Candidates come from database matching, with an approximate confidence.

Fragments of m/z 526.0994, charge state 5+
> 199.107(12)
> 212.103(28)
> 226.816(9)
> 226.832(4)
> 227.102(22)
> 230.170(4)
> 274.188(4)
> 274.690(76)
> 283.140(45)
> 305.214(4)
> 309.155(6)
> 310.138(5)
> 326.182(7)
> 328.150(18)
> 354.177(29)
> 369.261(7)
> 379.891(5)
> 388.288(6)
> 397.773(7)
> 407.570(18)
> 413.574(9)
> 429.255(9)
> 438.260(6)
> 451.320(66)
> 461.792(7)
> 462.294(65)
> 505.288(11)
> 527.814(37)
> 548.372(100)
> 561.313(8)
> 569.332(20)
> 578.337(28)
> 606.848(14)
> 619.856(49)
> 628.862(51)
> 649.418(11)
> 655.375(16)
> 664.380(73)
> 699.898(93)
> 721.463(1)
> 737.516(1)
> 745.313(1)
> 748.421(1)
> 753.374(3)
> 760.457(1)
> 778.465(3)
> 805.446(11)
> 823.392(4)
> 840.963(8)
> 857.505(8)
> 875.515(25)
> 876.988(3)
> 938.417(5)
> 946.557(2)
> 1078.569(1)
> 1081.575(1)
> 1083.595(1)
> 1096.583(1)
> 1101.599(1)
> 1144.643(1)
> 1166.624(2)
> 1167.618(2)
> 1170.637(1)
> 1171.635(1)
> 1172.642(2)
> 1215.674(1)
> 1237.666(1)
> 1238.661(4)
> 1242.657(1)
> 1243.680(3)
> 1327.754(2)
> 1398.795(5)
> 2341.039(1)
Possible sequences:
* [TMTpro]-K[TMTpro]GEMTTAAPNAAPETPK[TMTpro] (99%)
Mods: a TMTpro tag on the N-terminus, a TMTpro tag on K1 and a TMTpro tag on K17
Formula: C96[13C]21H195N23[15N]6O35S
Error: -0.4 ppm
Explained intensity: 86%
Bonds covered: 16 of 16
Species: Bdellovibrio bacteriovorus
Precursor neutral mass: 2625.461 Da
Order not shown by the fragments: none
Peak identities:
451.320  y1+ +K[TMTpro]
548.372  y2+ +P
274.690  y2++
649.418  y3+ +T
778.465  y4+ +E
875.515  y5+ +P
438.260  y5++
946.557  y6+ +A
737.516  b1+ +[TMTpro]-K[TMTpro]
369.261  b1++
397.773  b2++ +G
462.294  b3++ +E
527.814  b4++ +M
578.337  b5++ +T
628.862  b6++ +T
1327.754  b7+ +A
664.380  b7++
1398.795  b8+ +A
699.898  b8++
748.421  b9++ +P
805.446  b10++ +N
840.963  b11++ +A
760.457  y4-H2O+
857.505  y5-H2O+
429.255  y5-H2O++
569.332  b5-H2O++
619.856  b6-H2O++
655.375  b7-H2O++
199.107  int. TP
212.103  int. PN
227.102  int. PE
283.140  int. APN
310.138  int. PET-H2O
328.150  int. PET
354.177  int. AAPN
305.214  tag ion

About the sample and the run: organism=Bdellovibrio bacteriovorus HD100. The sample: strain: HD100 and K-12 MG1655; material: cell pellet; genotype: wild type; medium: Ca/HEPES buffer. Protease: trypsin. The spectra were recorded on Orbitrap Fusion Lumos.